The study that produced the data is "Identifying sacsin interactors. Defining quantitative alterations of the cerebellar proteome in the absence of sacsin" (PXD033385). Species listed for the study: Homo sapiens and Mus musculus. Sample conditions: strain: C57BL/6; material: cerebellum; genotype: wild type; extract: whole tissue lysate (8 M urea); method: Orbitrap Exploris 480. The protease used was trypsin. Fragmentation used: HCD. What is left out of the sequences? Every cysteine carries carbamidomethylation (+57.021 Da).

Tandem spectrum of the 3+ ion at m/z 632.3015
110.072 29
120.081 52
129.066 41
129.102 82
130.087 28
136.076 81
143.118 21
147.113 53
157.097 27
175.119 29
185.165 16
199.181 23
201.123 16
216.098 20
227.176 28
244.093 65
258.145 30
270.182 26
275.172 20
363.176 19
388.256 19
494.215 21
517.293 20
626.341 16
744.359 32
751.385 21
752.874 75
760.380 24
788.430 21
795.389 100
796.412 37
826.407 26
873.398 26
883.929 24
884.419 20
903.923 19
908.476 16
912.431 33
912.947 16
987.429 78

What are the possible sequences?
- AGDFPRNDNIYDELQK (prob. 0.99)

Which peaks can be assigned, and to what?
y1 +K = 147.11 | y2 +Q = 275.17 | y3 +L = 388.26 | y4 +E = 517.29 | y6 +YD = 795.39 | y7 +I = 908.48 | y12^2 = 752.87 | y13^2 +F = 826.41 | y14^2 +D = 883.93 | y15^2 +G = 912.43 | b2 +AG = 129.07 | b3 +D = 244.09 | b9 = 987.43 | b9^2 = 494.22 | y1-H2O = 129.10 | y1-NH3 = 130.09 | y2-NH3 = 258.15 | y12-NH3^2 = 744.36 | y15-NH3^2 = 903.92 | a3 = 216.10 | F immonium = 120.08 | Y immonium = 136.08

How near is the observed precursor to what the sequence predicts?
The calculated value is m/z 632.3025, and the resulting error is -1.6 ppm.

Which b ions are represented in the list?
b2, b3 and b9.

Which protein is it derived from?
Bis(5'-adenosyl)-triphosphatase (Fhit, O89106, Mus musculus), residues 104 to 119.

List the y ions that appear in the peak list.
y1, y2, y3, y4, y6, y7, y12, y13, y14 and y15.